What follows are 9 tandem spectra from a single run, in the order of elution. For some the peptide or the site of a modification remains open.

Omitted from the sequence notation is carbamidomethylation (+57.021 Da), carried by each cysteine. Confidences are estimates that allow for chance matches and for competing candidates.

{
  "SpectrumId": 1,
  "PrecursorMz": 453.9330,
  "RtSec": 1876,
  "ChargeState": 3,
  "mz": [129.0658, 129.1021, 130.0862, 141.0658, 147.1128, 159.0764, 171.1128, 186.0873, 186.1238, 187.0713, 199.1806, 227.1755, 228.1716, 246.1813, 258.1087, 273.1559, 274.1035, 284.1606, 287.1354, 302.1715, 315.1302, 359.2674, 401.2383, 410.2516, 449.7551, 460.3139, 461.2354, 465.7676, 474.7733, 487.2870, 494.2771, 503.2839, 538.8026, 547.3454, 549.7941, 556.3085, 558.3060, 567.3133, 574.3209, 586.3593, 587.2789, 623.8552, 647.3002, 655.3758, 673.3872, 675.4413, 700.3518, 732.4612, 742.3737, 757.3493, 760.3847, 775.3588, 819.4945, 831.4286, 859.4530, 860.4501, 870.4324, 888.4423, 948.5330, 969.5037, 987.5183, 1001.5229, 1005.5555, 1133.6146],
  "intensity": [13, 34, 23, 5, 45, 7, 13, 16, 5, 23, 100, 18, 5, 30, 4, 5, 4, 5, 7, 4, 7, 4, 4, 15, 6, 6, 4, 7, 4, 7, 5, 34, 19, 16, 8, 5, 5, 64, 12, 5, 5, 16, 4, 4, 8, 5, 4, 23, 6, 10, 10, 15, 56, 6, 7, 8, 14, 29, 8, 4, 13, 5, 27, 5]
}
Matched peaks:
| m/z | ion |
|---|---|
| 147.1128 | y1 |
| 246.1813 | y2 |
| 359.2674 | y3 |
| 460.3139 | y4 |
| 547.3454 | y5 |
| 675.4413 | y6 |
| 732.4612 | y7 |
| 819.4945 | y8 |
| 410.2516 | y8^2 |
| 948.5330 | y9 |
| 474.7733 | y9^2 |
| 1005.5555 | y10 |
| 503.2839 | y10^2 |
| 538.8026 | y11^2 |
| 1133.6146 | y12 |
| 567.3133 | y12^2 |
| 623.8552 | y13^2 |
| 227.1755 | b2 |
| 1001.5229 | b11 |
| 129.1021 | y1-H2O |
| 130.0862 | y1-NH3 |
| 228.1716 | y2-H2O |
| 465.7676 | y9-H2O^2 |
| 494.2771 | y10-H2O^2 |
| 558.3060 | y12-H2O^2 |
| 199.1806 | a2 |
| 129.0658 | internal GA |
| 159.0764 | internal GE-CO |
| 171.1128 | internal LG |
| 186.0873 | internal GAG |
| 186.1238 | internal GK |
| 187.0713 | internal GE |
| 258.1087 | internal AGE |
| 273.1559 | internal SGK |
| 274.1035 | internal GES |
| 284.1606 | internal STI-H2O |
| 302.1715 | internal STI |
| 315.1302 | internal GAGE |
| 401.2383 | internal STIV |
Ranking:
* LLGAGESGKSTIVK	0.99
Matched intensity: 77%
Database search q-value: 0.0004

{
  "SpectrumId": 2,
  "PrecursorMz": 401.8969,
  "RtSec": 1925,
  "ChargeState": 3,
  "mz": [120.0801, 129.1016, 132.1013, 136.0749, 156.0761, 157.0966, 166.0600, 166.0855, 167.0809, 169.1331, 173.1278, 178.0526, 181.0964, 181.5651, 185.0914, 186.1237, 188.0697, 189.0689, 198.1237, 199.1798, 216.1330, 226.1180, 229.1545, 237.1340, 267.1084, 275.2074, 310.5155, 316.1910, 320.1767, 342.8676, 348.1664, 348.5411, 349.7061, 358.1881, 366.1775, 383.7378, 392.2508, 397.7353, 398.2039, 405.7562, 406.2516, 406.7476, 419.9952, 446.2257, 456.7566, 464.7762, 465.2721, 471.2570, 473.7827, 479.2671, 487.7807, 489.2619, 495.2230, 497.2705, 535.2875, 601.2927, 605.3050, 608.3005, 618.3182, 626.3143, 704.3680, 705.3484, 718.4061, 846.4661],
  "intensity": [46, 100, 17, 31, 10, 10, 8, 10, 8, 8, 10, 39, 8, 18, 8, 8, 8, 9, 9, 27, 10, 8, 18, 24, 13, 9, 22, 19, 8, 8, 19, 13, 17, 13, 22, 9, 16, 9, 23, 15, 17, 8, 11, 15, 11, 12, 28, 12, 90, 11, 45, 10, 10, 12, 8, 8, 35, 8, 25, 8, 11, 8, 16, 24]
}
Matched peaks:
| m/z | ion |
|---|---|
| 275.2074 | y2 |
| 316.1910 | y6^2 |
| 718.4061 | y7 |
| 846.4661 | y9 |
| 489.2619 | y10^2 |
| 129.1016 | y1-H2O |
| 199.1798 | a2 |
Ranking:
* IIMGASGDLAKK	0.90
Matched intensity: 18%
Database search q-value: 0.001
From protein: Glucose-6-phosphate 1-dehydrogenase (G6PD, P11413)

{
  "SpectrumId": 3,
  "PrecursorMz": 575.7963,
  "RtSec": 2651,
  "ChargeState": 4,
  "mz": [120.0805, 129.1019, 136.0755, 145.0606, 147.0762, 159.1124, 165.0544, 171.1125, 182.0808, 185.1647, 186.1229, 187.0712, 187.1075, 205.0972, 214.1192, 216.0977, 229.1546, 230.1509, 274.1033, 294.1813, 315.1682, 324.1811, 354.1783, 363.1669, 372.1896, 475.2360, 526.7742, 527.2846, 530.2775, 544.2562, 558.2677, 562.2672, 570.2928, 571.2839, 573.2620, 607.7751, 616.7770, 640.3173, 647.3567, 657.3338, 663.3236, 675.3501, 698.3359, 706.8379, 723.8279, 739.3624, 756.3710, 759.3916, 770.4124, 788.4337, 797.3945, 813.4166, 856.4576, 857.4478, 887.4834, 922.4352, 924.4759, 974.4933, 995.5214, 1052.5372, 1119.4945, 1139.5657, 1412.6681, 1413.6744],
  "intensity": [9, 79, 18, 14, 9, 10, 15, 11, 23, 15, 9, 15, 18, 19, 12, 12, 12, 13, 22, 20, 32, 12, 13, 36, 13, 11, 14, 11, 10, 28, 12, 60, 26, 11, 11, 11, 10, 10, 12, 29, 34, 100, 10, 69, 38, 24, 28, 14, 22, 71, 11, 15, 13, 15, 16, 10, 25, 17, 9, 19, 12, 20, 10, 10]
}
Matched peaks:
| m/z | ion |
|---|---|
| 294.1813 | y2 |
| 739.3624 | y6 |
| 924.4759 | y8 |
| 995.5214 | y9 |
| 1052.5372 | y10 |
| 526.7742 | y10^2 |
| 1139.5657 | y11 |
| 570.2928 | y11^2 |
| 663.3236 | y13^2 |
| 1412.6681 | y14 |
| 706.8379 | y14^2 |
| 756.3710 | y15^2 |
| 475.2360 | b4 |
| 562.2672 | b5 |
| 675.3501 | b6 |
| 788.4337 | b7 |
| 544.2562 | b5-H2O |
| 657.3338 | b6-H2O |
| 647.3567 | a6 |
| 571.2839 | parent-NH3^4 |
| 145.0606 | internal SG |
| 159.1124 | internal VS-CO |
| 186.1229 | internal GK |
| 187.0712 | internal GE |
| 187.1075 | internal VS |
| 216.0977 | internal SQ |
| 230.1509 | internal KT |
| 274.1033 | internal SGE |
| 120.0805 | imm. F |
| 1413.6744 | y14 isotope |
Ranking:
* KMSQSIIVSGESGAGKTENTKF at M+1	0.99
Matched intensity: 56%
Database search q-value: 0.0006
From protein: Unconventional myosin-VI (MYO6, Q9UM54)

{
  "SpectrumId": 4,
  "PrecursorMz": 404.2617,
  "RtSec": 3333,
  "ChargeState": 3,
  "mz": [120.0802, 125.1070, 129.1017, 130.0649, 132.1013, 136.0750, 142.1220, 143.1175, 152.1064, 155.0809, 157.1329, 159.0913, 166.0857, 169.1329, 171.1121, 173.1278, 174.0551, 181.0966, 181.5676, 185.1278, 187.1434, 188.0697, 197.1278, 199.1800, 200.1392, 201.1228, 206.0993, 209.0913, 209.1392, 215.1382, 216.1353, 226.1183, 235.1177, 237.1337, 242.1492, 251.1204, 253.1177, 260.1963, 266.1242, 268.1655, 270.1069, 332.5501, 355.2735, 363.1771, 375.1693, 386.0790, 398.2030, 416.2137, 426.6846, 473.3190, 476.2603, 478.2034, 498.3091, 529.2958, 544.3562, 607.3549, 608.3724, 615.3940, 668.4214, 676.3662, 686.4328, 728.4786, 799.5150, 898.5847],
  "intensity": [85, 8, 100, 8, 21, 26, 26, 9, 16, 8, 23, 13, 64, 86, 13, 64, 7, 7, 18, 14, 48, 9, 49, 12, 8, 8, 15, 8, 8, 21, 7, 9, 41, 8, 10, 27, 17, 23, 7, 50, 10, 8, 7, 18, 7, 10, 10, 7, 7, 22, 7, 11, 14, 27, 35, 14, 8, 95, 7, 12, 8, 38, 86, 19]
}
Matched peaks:
| m/z | ion |
|---|---|
| 132.1013 | y1 |
| 260.1963 | y2 |
| 473.3190 | y4 |
| 544.3562 | y5 |
| 615.3940 | y6 |
| 728.4786 | y7 |
| 799.5150 | y8 |
| 898.5847 | y9 |
| 332.5501 | y10^3 |
| 215.1382 | b2 |
| 200.1392 | y3-NH3^2 |
| 197.1278 | b2-H2O |
| 187.1434 | a2 |
| 268.1655 | internal PVA |
Ranking:
* LTPVAIAAGRKL at M+1	0.99
Matched intensity: 35%
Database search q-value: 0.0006
From protein: Glutathione reductase, mitochondrial (GSR, P00390)

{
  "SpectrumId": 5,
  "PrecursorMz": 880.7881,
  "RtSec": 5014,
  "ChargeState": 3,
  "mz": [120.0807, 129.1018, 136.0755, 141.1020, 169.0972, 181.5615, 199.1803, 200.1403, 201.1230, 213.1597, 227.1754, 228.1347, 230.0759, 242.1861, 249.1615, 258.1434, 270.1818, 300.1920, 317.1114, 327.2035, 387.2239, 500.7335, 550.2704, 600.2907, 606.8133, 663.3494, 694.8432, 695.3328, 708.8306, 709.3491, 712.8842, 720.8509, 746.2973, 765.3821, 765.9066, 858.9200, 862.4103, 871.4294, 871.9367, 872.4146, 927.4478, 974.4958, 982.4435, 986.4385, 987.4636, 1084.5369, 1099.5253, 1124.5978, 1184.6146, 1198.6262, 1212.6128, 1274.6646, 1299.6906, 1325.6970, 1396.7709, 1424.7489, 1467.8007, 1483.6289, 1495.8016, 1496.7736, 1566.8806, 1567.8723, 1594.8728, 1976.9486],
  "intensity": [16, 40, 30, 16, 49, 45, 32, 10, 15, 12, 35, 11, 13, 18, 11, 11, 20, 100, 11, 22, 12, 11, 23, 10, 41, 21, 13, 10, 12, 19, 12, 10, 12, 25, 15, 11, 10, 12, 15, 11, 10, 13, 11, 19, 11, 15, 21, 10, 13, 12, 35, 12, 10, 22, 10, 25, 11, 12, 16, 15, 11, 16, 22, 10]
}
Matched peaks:
| m/z | ion |
|---|---|
| 300.1920 | y3 |
| 387.2239 | y4 |
| 227.1754 | b2 |
| 1212.6128 | b11 |
| 606.8133 | b11^2 |
| 1325.6970 | b12 |
| 663.3494 | b12^2 |
| 1424.7489 | b13 |
| 712.8842 | b13^2 |
| 1495.8016 | b14 |
| 1594.8728 | b15 |
| 199.1803 | a2 |
| 1184.6146 | a11 |
| 1396.7709 | a13 |
| 1467.8007 | a14 |
| 1566.8806 | a15 |
| 230.0759 | internal GDG |
| 258.1434 | internal VTG |
| 270.1818 | internal VAV |
| 317.1114 | internal NDS |
| 1567.8723 | a15 isotope |
Ranking:
* IIVEGCQRQGAIVAVTGDGVNDSPAL at M+1	0.90
Matched intensity: 41%
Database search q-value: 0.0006

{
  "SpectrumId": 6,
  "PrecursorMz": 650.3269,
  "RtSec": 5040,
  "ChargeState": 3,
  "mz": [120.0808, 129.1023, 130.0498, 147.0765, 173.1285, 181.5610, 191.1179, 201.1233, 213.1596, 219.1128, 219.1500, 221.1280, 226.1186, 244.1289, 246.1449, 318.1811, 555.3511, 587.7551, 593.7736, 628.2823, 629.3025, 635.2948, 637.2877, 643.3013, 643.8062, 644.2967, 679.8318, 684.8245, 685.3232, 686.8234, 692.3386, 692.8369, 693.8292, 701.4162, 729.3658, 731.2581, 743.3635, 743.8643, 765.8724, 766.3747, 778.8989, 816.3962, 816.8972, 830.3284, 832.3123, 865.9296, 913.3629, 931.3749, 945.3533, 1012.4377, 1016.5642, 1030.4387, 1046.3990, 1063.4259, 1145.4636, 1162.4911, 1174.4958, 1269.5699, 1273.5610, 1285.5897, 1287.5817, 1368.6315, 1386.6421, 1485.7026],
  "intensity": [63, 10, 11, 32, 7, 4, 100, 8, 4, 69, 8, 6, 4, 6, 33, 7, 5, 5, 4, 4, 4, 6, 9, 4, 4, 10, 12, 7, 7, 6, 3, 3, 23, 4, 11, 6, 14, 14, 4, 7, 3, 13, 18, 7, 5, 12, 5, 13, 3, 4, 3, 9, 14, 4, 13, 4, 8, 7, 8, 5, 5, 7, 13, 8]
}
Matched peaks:
| m/z | ion |
|---|---|
| 147.0765 | y1 |
| 246.1449 | y2 |
| 701.4162 | y6 |
| 1016.5642 | y9 |
| 692.3386 | y12^2 |
| 765.8724 | y13^2 |
| 816.3962 | y14^2 |
| 865.9296 | y15^2 |
| 219.1128 | b2 |
| 318.1811 | b3 |
| 130.0498 | y1-NH3 |
| 1030.4387 | b9-H2O |
| 191.1179 | a2 |
| 173.1285 | internal VT-CO |
| 201.1233 | internal VT |
| 213.1596 | internal IV |
| 244.1289 | internal DK |
| 120.0808 | imm. F |
| 692.8369 | y12^2 isotope |
| 766.3747 | y13^2 isotope |
| 816.8972 | y14^2 isotope |
Ranking:
* AFVTFDDHDTVDKIVVQ	0.99
Matched intensity: 56%
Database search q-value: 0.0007
From protein: Heterogeneous nuclear ribonucleoprotein A3 (HNRNPA3, P51991)

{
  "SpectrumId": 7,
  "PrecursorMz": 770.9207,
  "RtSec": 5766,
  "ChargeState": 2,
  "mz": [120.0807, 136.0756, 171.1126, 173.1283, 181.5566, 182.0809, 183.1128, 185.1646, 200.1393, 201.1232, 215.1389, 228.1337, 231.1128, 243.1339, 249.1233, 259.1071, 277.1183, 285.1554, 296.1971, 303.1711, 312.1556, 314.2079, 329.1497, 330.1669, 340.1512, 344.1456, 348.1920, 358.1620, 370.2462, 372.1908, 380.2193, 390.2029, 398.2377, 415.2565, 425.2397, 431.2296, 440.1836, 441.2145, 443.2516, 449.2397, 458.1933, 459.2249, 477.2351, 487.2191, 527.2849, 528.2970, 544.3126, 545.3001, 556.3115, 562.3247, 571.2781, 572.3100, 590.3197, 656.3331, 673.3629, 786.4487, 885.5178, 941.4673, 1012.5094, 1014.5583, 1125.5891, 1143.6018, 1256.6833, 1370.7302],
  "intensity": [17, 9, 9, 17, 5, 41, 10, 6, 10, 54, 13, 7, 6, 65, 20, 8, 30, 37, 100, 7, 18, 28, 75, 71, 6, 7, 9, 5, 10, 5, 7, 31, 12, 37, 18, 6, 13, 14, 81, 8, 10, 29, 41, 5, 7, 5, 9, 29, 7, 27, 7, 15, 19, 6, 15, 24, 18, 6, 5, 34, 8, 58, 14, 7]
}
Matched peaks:
| m/z | ion |
|---|---|
| 545.3001 | y5 |
| 673.3629 | y6 |
| 786.4487 | y7 |
| 885.5178 | y8 |
| 1014.5583 | y9 |
| 1143.6018 | y10 |
| 572.3100 | y10^2 |
| 1256.6833 | y11 |
| 1370.7302 | y12 |
| 171.1126 | b2 |
| 285.1554 | b3 |
| 398.2377 | b4 |
| 527.2849 | b5 |
| 656.3331 | b6 |
| 1125.5891 | y10-H2O |
| 370.2462 | a4 |
| 340.1512 | internal EEV-H2O |
| 358.1620 | internal EEV |
Ranking:
* VANIEEVLQRGEAL	0.98
Matched intensity: 23%
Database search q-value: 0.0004
From protein: Vesicle-trafficking protein SEC22b (SEC22B, O75396)

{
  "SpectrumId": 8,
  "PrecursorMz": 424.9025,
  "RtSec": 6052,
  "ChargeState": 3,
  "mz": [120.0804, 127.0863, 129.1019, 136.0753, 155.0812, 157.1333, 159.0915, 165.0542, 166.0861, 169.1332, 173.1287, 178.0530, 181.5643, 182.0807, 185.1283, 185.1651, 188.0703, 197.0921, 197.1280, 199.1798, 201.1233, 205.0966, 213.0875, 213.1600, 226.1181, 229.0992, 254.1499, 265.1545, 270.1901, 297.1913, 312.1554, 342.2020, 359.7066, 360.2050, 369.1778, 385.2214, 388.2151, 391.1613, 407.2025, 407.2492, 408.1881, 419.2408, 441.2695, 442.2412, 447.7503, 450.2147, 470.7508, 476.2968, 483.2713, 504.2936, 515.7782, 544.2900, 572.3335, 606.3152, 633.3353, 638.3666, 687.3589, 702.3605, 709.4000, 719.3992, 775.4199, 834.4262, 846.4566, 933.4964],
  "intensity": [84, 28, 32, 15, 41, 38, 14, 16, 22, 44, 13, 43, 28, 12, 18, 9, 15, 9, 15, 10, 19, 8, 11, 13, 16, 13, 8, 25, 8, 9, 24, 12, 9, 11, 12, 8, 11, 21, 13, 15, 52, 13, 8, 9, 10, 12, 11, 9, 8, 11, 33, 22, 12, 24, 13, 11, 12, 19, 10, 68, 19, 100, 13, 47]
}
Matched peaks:
| m/z | ion |
|---|---|
| 166.0861 | y1 |
| 450.2147 | y3 |
| 606.3152 | y4 |
| 719.3992 | y5 |
| 360.2050 | y5^2 |
| 834.4262 | y6 |
| 933.4964 | y7 |
| 515.7782 | y8^2 |
| 544.2900 | y9^2 |
| 185.1283 | b2 |
| 157.1333 | a2 |
| 226.1181 | internal AGP |
| 254.1499 | internal GPV |
| 312.1554 | internal PVD |
| 369.1778 | internal GPVD |
| 385.2214 | internal DIR |
| 407.2492 | internal IRH |
| 120.0804 | imm. F |
Ranking:
* IAGPVDIRHFF at M+1	0.99
Matched intensity: 43%
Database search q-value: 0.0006
From protein: RNA-binding protein 12B (RBM12B, Q8IXT5)

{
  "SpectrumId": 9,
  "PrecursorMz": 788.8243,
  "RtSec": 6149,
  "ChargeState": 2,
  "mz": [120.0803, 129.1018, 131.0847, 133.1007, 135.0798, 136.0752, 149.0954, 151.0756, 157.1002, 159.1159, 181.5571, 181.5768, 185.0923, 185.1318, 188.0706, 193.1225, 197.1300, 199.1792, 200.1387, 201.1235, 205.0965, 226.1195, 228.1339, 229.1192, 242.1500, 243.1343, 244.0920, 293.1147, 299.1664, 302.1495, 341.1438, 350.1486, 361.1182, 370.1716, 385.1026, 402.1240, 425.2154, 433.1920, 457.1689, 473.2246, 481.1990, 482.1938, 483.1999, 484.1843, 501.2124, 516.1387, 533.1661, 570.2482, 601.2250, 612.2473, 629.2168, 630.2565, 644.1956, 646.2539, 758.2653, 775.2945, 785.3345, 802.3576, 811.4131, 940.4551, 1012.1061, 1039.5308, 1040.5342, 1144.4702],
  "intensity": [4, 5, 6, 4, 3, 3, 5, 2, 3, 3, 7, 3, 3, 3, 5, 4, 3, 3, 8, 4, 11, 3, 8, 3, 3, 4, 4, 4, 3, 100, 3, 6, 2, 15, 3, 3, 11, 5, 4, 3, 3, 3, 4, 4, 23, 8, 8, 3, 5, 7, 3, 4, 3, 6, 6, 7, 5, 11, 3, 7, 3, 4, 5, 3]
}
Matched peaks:
| m/z | ion |
|---|---|
| 205.0965 | y1 |
| 302.1495 | y2 |
| 433.1920 | y3 |
| 802.3576 | y7 |
| 402.1240 | b4 |
| 533.1661 | b5 |
| 646.2539 | b6 |
| 775.2945 | b7 |
| 1144.4702 | b11 |
| 785.3345 | y7-NH3 |
| 385.1026 | b4-NH3 |
| 516.1387 | b5-NH3 |
| 629.2168 | b6-NH3 |
| 758.2653 | b7-NH3 |
| 185.0923 | internal PS |
| 243.1343 | internal LE |
| 361.1182 | internal DNM |
| 370.1716 | internal PSAN |
| 501.2124 | internal PSANM |
Ranking:
* N[Deamidated]GDNMLEPSANMPW	0.50
* NGDN[Deamidated]MLEPSANMPW	0.30

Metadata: Source organism: Homo sapiens. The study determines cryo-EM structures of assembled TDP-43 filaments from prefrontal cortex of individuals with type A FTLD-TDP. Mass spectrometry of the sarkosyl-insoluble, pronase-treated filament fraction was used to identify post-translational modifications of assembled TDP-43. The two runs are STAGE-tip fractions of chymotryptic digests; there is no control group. Proteins were cut into peptides with chymotrypsin. The peptide ions were fragmented by HCD; the mass spectrometer was Orbitrap Eclipse.